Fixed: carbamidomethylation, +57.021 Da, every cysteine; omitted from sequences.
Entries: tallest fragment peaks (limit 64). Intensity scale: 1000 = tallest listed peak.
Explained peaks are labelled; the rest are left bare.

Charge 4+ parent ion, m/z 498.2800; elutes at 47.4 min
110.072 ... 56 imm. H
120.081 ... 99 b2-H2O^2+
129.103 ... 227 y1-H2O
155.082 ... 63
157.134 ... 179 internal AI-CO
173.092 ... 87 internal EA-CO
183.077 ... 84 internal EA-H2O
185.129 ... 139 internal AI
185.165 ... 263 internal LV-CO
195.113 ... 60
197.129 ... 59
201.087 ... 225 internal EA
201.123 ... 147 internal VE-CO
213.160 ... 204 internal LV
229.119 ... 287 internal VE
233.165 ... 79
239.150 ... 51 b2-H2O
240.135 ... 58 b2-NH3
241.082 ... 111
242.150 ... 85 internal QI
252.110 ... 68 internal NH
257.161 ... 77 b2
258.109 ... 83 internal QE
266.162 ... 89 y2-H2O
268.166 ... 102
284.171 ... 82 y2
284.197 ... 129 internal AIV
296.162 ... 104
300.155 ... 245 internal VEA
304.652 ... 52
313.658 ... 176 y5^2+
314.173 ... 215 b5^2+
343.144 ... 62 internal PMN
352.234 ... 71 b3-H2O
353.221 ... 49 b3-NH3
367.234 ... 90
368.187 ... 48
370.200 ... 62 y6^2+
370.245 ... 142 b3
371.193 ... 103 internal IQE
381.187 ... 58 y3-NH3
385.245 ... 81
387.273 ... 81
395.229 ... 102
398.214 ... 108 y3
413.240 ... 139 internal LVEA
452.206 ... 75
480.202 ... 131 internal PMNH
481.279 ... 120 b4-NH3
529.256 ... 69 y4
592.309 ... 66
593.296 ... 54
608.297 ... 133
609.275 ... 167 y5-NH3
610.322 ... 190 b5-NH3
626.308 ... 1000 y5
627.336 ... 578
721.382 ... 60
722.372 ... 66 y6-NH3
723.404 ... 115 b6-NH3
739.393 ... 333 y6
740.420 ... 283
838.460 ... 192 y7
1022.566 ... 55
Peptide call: KQIQELVEAIVLPMNHK
How sure: 0.90
Modified residues: none
Theoretical neutral mass: 1989.1081 Da
Error: -8.6 ppm
Matched intensity: 74%
Backbone bonds with an ion: 9 of 16
Protein match: 26S proteasome regulatory subunit 6A (PSMC3, P17980)
Protein positions: 193-209
Protein's organism: Homo sapiens
Neutral mass: 1989.091 Da

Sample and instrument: The material is from Homo sapiens. Fragmentation: HCD.